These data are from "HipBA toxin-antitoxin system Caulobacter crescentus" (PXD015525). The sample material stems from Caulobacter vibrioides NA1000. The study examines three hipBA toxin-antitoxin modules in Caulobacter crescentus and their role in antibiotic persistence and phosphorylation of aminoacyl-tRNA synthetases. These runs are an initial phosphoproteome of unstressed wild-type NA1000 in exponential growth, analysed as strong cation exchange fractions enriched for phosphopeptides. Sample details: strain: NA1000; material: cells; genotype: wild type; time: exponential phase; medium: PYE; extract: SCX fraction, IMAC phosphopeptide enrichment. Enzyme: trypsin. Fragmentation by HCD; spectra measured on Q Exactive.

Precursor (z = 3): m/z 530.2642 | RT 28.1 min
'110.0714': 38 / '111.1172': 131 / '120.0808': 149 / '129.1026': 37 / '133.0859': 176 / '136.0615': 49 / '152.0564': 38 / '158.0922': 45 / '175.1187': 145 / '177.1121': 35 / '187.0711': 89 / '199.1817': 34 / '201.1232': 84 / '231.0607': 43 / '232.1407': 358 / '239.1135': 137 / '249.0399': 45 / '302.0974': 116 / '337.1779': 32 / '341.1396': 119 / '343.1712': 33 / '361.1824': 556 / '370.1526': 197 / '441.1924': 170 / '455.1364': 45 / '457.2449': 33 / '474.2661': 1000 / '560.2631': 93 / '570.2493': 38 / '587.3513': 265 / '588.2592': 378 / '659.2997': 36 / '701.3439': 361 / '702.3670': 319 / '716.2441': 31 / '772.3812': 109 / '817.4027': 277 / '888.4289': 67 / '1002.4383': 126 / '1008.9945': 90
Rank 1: THMAFLADDLLEGR
Match probability: 0.99
Modified residues: none
Theoretical neutral mass: 1587.7715 Da
Explained intensity: 78%
Cleavages seen: 11 of 13
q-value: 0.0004
Measured neutral mass: 1587.771 Da
Assigned peaks: 175.12 y1 +R, 232.14 y2 +G, 361.18 y3 +E, 474.27 y4 +L, 587.35 y5 +L, 817.40 y7 +DD, 239.11 b2 +TH, 370.15 b3 +M, 441.19 b4 +A, 588.26 b5 +F, 701.34 b6 +L, 772.38 b7 +A, 1002.44 b9 +DD, 158.09 y1-NH3, 343.17 y3-H2O, 457.24 y4-NH3, 570.25 b5-H2O, 560.26 a5, 187.07 AD internal, 231.06 DD internal, 302.10 ADD internal, 110.07 H immonium, 120.08 F immonium